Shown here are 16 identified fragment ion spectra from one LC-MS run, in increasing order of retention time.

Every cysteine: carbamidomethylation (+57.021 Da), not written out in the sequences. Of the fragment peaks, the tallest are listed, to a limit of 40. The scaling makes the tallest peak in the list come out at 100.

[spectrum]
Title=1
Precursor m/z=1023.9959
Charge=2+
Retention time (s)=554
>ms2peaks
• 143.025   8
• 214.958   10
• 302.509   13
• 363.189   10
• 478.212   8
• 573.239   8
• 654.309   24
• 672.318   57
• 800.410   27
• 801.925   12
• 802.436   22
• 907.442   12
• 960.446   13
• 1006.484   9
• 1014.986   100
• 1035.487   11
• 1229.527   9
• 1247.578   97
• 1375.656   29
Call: EAEDKVKPDAETQKDESK (90%)
Identified fragments:
- 363.189: y3
- 478.212: y4
- 1035.487: y9
- 1247.578: y11
- 1375.656: y12
- 801.925: y14++
- 672.318: b6
- 800.410: b7
- 907.442: b16++
- 654.309: b6-H2O
- 1014.986: prec-H2O++

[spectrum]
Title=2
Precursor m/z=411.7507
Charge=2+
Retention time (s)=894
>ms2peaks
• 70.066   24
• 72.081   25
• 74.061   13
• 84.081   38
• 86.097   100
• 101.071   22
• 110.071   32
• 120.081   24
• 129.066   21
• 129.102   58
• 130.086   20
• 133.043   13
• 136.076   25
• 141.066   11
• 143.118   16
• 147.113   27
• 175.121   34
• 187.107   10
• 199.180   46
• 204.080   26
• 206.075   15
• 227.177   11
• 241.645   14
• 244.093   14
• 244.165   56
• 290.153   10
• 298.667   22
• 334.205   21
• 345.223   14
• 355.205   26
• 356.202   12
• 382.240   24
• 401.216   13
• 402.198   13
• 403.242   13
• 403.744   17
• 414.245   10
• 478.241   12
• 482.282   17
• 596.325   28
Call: LLNHVAR (98%)
Identified fragments:
- 175.121: y1
- 345.223: y3
- 482.282: y4
- 241.645: y4++
- 596.325: y5
- 298.667: y5++
- 355.205: y6++
- 227.177: b2
- 290.153: y5-NH3++
- 199.180: a2
- 72.081: imm V
- 86.097: imm L/I
- 110.071: imm H

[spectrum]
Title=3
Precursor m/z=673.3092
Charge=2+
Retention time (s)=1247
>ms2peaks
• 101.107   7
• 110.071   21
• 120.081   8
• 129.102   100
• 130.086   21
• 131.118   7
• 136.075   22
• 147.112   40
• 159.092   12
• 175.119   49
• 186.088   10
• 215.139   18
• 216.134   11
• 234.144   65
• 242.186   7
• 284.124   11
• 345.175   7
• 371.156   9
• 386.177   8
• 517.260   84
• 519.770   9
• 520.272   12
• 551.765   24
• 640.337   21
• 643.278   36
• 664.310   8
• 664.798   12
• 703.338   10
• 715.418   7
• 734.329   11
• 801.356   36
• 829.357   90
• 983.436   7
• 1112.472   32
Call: RNDEQWPGESK (99%)
Identified fragments:
- 147.112: y1
- 234.144: y2
- 517.260: y5
- 703.338: y6
- 386.177: b3
- 643.278: b5
- 829.357: b6
- 983.436: b8
- 1112.472: b9
- 129.102: y1-H2O
- 130.086: y1-NH3
- 216.134: y2-H2O
- 345.175: y3-H2O
- 801.356: a6
- 664.798: prec-NH3++
- 284.124: int PGE
- 371.156: int PGES
- 101.107: imm K
- 159.092: imm W

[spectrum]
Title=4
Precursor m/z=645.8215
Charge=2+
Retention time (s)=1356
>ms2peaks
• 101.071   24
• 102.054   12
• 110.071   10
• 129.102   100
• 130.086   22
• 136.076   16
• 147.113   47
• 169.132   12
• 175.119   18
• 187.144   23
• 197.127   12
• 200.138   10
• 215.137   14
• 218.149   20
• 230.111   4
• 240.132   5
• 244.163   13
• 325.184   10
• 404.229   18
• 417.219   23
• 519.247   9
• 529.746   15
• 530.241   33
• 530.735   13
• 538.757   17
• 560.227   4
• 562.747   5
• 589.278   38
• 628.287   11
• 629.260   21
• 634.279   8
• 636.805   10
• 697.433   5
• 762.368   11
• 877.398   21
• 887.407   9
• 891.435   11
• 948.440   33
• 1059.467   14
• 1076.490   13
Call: LTQADKDDWAK (99%)
Identified fragments:
- 147.113: y1
- 218.149: y2
- 404.229: y3
- 519.247: y4
- 634.279: y5
- 762.368: y6
- 877.398: y7
- 948.440: y8
- 1076.490: y9
- 538.757: y9++
- 589.278: y10++
- 215.137: b2
- 887.407: b8
- 129.102: y1-H2O
- 130.086: y1-NH3
- 200.138: y2-H2O
- 1059.467: y9-NH3
- 529.746: y9-H2O++
- 530.241: y9-NH3++
- 197.127: b2-H2O
- 325.184: b3-H2O
- 187.144: a2
- 636.805: prec-H2O++
- 230.111: int TQ
- 101.071: imm Q

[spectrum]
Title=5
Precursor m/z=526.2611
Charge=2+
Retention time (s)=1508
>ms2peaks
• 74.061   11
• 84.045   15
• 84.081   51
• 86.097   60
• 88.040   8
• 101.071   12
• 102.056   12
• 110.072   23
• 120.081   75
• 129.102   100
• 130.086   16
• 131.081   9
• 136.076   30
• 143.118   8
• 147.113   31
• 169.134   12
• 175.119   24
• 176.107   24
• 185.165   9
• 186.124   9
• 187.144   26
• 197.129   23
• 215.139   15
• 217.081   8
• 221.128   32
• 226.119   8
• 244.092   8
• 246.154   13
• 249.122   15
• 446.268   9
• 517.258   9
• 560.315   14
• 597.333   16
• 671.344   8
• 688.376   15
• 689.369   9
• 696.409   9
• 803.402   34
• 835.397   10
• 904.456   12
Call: FTDQNSLAR (99%)
Identified fragments:
- 175.119: y1
- 246.154: y2
- 446.268: y4
- 560.315: y5
- 688.376: y6
- 803.402: y7
- 904.456: y8
- 249.122: b2
- 671.344: y6-NH3
- 221.128: a2
- 517.258: prec-H2O++
- 74.061: imm T
- 84.045: imm Q-NH3
- 86.097: imm L/I
- 88.040: imm D
- 101.071: imm Q
- 120.081: imm F

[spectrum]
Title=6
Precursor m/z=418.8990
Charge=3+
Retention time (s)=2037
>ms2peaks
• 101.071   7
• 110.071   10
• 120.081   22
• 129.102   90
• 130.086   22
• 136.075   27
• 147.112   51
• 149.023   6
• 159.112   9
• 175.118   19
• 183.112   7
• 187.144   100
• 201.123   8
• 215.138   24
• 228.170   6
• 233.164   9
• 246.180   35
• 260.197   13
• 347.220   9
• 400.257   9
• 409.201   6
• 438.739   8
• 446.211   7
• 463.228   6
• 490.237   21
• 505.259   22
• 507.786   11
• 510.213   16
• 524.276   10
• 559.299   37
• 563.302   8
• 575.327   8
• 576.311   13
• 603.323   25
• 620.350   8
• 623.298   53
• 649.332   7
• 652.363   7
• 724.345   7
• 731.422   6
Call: RFDALKYDVK (99%)
Identified fragments:
- 147.112: y1
- 246.180: y2
- 524.276: y4
- 652.363: y5
- 490.237: b4
- 603.323: b5
- 731.422: b6
- 505.259: b8++
- 129.102: y1-H2O
- 130.086: y1-NH3
- 228.170: y2-H2O
- 438.739: b7-H2O++
- 575.327: a5
- 120.081: imm F
- 136.075: imm Y

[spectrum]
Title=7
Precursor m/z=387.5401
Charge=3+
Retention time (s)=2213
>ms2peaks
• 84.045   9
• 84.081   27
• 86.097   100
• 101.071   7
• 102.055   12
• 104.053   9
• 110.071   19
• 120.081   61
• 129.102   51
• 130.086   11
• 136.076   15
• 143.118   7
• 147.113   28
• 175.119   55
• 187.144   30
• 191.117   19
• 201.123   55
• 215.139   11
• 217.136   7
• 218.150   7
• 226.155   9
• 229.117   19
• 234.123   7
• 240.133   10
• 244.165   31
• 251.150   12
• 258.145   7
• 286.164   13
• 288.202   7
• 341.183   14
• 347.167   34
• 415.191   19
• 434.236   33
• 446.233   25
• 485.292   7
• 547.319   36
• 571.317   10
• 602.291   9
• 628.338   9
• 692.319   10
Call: DNKPFLVGDR (90%)
Identified fragments:
- 175.119: y1
- 347.167: y3
- 446.233: y4
- 602.291: b5
- 84.081: imm K-NH3
- 86.097: imm L/I
- 120.081: imm F

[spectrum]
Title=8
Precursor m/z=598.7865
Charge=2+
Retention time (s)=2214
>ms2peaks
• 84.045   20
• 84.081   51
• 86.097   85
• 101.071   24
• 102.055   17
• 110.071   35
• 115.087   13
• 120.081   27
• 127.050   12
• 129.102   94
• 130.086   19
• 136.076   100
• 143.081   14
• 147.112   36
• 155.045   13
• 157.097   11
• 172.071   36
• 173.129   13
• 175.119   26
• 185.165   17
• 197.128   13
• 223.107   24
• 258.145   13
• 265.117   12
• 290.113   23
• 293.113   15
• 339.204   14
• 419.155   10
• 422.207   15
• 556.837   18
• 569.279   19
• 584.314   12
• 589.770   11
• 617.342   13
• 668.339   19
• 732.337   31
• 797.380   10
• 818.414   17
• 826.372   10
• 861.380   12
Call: SYQNSPFTPR (90%)
Identified fragments:
- 175.119: y1
- 617.342: y5
- 818.414: y7
- 223.107: a2
- 84.045: imm Q-NH3
- 101.071: imm Q
- 120.081: imm F
- 136.076: imm Y
Likely co-fragmented peptide: GNYEYFM[Oxidation]QK/2 at m/z 598.26, with y1 147.112, b2 172.071, y3 422.207, y4 569.279, y5 732.337, y6 861.380

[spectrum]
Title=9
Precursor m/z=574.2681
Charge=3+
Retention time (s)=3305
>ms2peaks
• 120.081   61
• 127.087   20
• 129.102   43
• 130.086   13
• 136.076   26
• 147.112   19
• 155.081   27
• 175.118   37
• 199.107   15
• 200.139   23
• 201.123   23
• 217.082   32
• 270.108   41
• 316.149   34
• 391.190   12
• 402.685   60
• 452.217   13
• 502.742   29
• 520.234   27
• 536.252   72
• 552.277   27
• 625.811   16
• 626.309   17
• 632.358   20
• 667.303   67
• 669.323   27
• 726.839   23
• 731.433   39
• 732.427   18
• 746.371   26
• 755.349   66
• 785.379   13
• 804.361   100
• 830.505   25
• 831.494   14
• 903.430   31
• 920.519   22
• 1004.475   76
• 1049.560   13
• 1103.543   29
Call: GGPGDSFVTVHFESER (99%)
Identified fragments:
- 175.118: y1
- 391.190: y3
- 520.234: y4
- 667.303: y5
- 804.361: y6
- 402.685: y6++
- 903.430: y7
- 452.217: y7++
- 1004.475: y8
- 502.742: y8++
- 1103.543: y9
- 552.277: y9++
- 625.811: y10++
- 669.323: y11++
- 726.839: y12++
- 755.349: y13++
- 536.252: y14+++
- 127.087: int GP-CO
- 155.081: int GP
- 201.123: int VT
- 217.082: int ES
- 270.108: int PGD
- 120.081: imm F
- 626.309: y10++ isotope

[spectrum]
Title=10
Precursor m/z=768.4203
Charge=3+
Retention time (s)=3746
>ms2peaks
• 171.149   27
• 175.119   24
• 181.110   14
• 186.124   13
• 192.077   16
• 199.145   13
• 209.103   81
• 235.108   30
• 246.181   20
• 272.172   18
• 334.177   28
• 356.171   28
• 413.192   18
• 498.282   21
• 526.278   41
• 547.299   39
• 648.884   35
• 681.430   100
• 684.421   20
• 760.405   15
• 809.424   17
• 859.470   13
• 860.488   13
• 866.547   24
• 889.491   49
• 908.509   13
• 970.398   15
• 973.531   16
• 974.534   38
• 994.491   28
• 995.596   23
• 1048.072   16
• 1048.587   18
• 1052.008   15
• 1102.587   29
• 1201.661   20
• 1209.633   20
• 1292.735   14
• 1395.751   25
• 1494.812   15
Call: AHFGLPSVVGEDVEGKPPIQVK (90%)
Identified fragments:
- 246.181: y2
- 681.430: y6
- 866.547: y8
- 995.596: y9
- 1395.751: y13
- 1494.812: y14
- 889.491: y17++
- 974.534: y19++
- 1048.072: y20++
- 209.103: b2
- 356.171: b3
- 413.192: b4
- 526.278: b5
- 809.424: b8
- 908.509: b9
- 181.110: a2
- 498.282: a5
- 171.149: int VV-CO
- 186.124: int GK
- 199.145: int VV

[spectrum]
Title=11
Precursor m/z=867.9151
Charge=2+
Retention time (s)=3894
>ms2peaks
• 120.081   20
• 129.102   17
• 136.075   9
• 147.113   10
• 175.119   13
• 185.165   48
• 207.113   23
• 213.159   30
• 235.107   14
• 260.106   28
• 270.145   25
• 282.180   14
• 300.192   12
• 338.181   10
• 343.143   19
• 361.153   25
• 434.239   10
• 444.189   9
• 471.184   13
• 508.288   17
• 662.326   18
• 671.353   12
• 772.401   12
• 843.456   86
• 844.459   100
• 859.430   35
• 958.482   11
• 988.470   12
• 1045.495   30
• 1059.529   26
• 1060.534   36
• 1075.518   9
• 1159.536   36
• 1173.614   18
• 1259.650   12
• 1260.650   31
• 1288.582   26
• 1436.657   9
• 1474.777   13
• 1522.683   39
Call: IVSFENGESTYGLYR (90%)
Identified fragments:
- 175.119: y1
- 338.181: y2
- 508.288: y4
- 671.353: y5
- 772.401: y6
- 859.430: y7
- 988.470: y8
- 1045.495: y9
- 1159.536: y10
- 1288.582: y11
- 1522.683: y13
- 213.159: b2
- 300.192: b3
- 434.239: y3-NH3
- 282.180: b3-H2O
- 185.165: a2
- 207.113: int SF-CO
- 235.107: int SF
- 120.081: imm F
- 136.075: imm Y
Likely co-fragmented peptide: VCTLSITDPGNSDIIK/2 at m/z 866.94, with y1 147.113, b2 260.106, b3 361.153, y8 843.456, y9 958.482, y10 1059.529, y12 1259.650

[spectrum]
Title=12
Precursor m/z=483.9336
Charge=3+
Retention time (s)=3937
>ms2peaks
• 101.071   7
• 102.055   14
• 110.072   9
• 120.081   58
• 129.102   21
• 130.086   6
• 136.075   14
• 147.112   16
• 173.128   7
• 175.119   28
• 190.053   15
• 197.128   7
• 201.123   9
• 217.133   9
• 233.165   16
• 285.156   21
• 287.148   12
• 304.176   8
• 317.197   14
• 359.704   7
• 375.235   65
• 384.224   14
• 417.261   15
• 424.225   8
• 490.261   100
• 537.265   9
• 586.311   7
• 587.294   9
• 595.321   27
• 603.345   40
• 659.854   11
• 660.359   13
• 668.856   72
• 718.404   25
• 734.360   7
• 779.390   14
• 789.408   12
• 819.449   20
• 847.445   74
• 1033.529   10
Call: LFRPFGEIDSIR (99%)
Identified fragments:
- 175.119: y1
- 375.235: y3
- 490.261: y4
- 603.345: y5
- 789.408: y7
- 1033.529: y9
- 595.321: y10++
- 668.856: y11++
- 417.261: b3
- 718.404: b6
- 359.704: b6++
- 847.445: b7
- 424.225: b7++
- 659.854: y11-H2O++
- 233.165: a2
- 819.449: a7
- 173.128: int SI-CO
- 201.123: int SI
- 304.176: int FR
- 102.055: imm E
- 120.081: imm F
- 660.359: y11-H2O++ isotope

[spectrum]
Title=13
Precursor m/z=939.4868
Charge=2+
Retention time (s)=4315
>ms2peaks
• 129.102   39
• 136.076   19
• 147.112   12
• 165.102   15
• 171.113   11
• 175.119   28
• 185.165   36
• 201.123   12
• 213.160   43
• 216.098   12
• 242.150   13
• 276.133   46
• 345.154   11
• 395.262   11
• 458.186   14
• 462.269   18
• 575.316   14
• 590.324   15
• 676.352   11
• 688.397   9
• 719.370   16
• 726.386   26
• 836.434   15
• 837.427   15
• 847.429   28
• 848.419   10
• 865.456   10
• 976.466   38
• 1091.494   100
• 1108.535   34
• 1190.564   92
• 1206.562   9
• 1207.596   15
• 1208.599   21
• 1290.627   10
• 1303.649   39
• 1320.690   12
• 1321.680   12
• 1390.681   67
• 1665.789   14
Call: LVFQSLVDEQEQSTVR (99%)
Identified fragments:
- 175.119: y1
- 462.269: y4
- 590.324: y5
- 719.370: y6
- 847.429: y7
- 976.466: y8
- 1091.494: y9
- 1190.564: y10
- 1303.649: y11
- 1390.681: y12
- 1665.789: y14
- 213.160: b2
- 575.316: b5
- 688.397: b6
- 185.165: a2
- 201.123: int SL
- 216.098: int QS
- 276.133: int FQ

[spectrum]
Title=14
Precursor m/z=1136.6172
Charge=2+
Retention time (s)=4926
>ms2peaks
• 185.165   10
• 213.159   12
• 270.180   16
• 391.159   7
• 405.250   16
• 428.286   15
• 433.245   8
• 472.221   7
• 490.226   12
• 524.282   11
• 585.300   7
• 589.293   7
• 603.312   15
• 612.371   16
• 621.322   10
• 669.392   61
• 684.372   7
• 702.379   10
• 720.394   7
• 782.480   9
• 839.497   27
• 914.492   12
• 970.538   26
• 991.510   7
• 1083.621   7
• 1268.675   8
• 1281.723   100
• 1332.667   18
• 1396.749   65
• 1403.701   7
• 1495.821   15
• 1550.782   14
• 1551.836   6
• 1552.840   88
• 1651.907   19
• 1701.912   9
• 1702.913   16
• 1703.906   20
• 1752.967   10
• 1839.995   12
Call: LVGYSTVGVDPTIMGIGPSPAIK (99%)
Identified fragments:
- 428.286: y4
- 612.371: y6
- 669.392: y7
- 782.480: y8
- 839.497: y9
- 970.538: y10
- 1083.621: y11
- 1281.723: y13
- 1396.749: y14
- 1495.821: y15
- 1552.840: y16
- 1651.907: y17
- 1752.967: y18
- 1839.995: y19
- 213.159: b2
- 270.180: b3
- 433.245: b4
- 621.322: b6
- 720.394: b7
- 991.510: b10
- 603.312: b6-H2O
- 702.379: b7-H2O
- 185.165: a2
- 405.250: a4

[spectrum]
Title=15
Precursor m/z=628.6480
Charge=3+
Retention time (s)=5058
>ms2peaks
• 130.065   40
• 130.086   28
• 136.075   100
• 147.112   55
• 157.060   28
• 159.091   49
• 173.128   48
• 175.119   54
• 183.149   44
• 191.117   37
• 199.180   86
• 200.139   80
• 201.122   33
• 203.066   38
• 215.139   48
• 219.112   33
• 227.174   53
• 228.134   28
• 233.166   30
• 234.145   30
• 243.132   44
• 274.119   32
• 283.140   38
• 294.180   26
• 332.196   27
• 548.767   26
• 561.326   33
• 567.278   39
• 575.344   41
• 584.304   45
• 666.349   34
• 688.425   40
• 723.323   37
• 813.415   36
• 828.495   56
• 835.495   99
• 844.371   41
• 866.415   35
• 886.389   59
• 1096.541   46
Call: AFILEDVPLYDNAEFK (90%)
Identified fragments:
- 147.112: y1
- 294.180: y2
- 723.323: y6
- 886.389: y7
- 548.767: y9++
- 219.112: b2
- 332.196: b3
- 130.086: y1-NH3
- 191.117: a2
- 136.075: imm Y

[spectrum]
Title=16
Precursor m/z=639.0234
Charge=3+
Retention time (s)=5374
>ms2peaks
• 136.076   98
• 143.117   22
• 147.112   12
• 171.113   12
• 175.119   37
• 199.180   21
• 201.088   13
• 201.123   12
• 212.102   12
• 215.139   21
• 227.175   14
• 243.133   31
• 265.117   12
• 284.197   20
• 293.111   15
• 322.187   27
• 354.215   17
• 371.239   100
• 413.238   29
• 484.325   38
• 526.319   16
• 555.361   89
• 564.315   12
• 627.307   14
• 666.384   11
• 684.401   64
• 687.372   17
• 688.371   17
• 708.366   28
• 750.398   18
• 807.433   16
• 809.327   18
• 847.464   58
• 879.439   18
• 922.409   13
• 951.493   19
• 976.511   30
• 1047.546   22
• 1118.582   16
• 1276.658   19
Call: GLIEIISAAAEYEAIPVR (99%)
Identified fragments:
- 175.119: y1
- 371.239: y3
- 484.325: y4
- 555.361: y5
- 684.401: y6
- 847.464: y7
- 976.511: y8
- 1047.546: y9
- 1118.582: y10
- 1276.658: y12
- 171.113: b2
- 284.197: b3
- 413.238: b4
- 526.319: b5
- 354.215: y3-NH3
- 807.433: y15-H2O++
- 143.117: a2
- 199.180: int LI-CO
- 201.088: int AE
- 201.123: int IS
- 215.139: int IE-CO
- 227.175: int LI
- 243.133: int IE
- 265.117: int EY-CO
- 293.111: int EY
- 136.076: imm Y

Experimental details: The sample was obtained from Nasonia vitripennis. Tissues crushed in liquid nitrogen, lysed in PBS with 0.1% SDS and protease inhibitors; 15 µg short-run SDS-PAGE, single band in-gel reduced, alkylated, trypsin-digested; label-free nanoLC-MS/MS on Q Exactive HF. The peptides come from proteins digested with trypsin. Measurements were performed with Q Exactive HF as the instrument.